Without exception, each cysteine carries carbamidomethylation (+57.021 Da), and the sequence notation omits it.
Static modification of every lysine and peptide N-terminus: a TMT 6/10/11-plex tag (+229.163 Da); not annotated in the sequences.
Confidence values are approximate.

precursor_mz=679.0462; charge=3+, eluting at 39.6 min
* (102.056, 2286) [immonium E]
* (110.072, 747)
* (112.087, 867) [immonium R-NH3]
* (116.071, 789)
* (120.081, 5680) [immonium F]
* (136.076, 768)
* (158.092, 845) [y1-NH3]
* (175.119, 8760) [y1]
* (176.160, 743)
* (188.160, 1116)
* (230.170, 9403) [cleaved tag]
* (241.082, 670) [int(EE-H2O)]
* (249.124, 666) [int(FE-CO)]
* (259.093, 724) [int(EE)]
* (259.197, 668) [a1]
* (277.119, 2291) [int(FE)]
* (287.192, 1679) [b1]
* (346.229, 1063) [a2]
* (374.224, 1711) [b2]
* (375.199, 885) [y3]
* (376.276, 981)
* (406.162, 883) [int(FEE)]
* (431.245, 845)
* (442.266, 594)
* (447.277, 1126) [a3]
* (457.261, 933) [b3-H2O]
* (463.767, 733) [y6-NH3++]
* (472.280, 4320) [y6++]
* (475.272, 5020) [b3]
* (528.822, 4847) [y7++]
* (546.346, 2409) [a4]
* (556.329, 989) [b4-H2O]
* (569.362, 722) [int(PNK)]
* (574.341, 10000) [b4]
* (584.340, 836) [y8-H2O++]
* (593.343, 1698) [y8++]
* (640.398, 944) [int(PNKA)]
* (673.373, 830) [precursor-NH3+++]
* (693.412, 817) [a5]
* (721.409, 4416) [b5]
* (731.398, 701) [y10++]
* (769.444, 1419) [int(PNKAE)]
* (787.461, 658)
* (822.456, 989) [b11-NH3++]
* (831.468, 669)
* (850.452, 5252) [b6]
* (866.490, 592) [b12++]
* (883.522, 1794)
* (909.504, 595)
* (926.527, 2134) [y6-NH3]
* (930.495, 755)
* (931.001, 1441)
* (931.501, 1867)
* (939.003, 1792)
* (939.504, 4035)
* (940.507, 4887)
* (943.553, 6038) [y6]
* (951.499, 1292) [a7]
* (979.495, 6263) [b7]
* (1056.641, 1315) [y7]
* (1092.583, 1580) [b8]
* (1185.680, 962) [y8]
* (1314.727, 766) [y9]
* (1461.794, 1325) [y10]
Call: GSTVFEELPNKAER
Confidence: 0.99
Mods: only the fixed ones
Formula: C84[13C]8H149N21[15N]2O28
Calculated mass: 2034.1151 Da
Precursor mass error: +0.8 ppm
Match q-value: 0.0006
Source protein: Lactotransferrin (Ltf, P08071)
Protein's organism: Mus musculus
Order not shown by the fragments: P9-K11

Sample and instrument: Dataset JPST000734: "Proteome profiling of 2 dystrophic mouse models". The sample under study is from Mus musculus. Conditions of this sample: strain: C57BL/6 background; material: tibialis anterior muscle; health: mixed: healthy and Duchenne muscular dystrophy models; time: 16 weeks of age; multiplexed genotypes: wild type, mdx, mdx52 (3 mice each); fraction: IEF fraction 72. Proteins were cut into peptides with trypsin. Mass spectrometer Q Exactive, fragmentation HCD.